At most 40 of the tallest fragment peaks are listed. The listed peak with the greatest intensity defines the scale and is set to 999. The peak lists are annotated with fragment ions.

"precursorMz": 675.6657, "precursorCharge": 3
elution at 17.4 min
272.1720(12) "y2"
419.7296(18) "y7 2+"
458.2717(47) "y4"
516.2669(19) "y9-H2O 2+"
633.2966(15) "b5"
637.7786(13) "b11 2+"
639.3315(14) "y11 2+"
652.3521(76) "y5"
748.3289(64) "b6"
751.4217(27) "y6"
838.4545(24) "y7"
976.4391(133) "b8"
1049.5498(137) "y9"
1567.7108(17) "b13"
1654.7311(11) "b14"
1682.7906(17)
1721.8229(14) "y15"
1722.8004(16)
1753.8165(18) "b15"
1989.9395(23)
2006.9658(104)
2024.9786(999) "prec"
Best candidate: FRAEEDIDPNSVH(+57.02)SVPR
Conf.: high
Calculated mass: 2023.9712 Da
Mass error: +2.0 ppm
Matched intensity: 91%
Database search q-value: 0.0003
From protein: Fibulin-2 (Fbln2, P37889)
Precursor neutral mass: 2023.975 Da

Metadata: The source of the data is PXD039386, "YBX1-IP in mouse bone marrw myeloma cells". The sample was sourced from Mus musculus. Sample conditions: material: bone marrow myeloma cells; treatment: immunoprecipitation with anti-YBX1 antibody; extract: YBX1 immunoprecipitate, in-gel trypsin digest. Digest: trypsin. The measurements used Q Exactive HF as the mass spectrometer and CID for fragmentation.